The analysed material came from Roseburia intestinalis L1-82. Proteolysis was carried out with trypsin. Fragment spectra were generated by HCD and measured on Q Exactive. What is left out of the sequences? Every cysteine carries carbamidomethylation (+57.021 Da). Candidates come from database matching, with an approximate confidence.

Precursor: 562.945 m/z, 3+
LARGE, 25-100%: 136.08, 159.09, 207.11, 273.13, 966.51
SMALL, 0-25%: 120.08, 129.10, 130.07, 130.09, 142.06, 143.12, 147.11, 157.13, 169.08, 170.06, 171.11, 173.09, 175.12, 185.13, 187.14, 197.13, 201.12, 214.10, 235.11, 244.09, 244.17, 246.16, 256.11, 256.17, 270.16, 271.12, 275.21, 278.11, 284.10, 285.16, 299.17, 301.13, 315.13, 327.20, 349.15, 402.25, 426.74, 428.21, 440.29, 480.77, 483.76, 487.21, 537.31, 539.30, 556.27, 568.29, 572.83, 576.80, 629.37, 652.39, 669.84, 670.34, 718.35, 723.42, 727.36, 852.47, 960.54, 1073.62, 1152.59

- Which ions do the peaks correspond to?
  imm Y = 136.08, a2 = 207.11, imm W = 159.09, y9 = 966.51, NW-CO internal = 273.13, y5 = 539.30, y4 = 402.25, b2 = 235.11, y7 = 723.42, y1 = 175.12, y6 = 652.39, y10-NH3++ = 568.29, AL-CO internal = 157.13, y10 = 1152.59, y5++ = 270.16, y9++ = 483.76, NW internal = 301.13, y8 = 852.47, y10++ = 576.80, AL internal = 185.13, YN internal = 278.11, b3 = 349.15, y2 = 246.16, VA-CO internal = 143.12, NEAL internal = 428.21, NE internal = 244.09, VA internal = 171.11, NEA internal = 315.13, NWW internal = 487.21, y11++ isotope = 670.34, y12-NH3++ = 718.35, y8++ = 426.74, y11++ = 669.84

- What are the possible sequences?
  AYNWWNEALHGVAR
Posterior probability: 0.99

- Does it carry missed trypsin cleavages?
  Missed sites: 0.

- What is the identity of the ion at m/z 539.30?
  What appears at m/z 539.30 is y5, namely the last 5 residues (HGVAR), charge 1+.

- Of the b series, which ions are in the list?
  b2 and b3.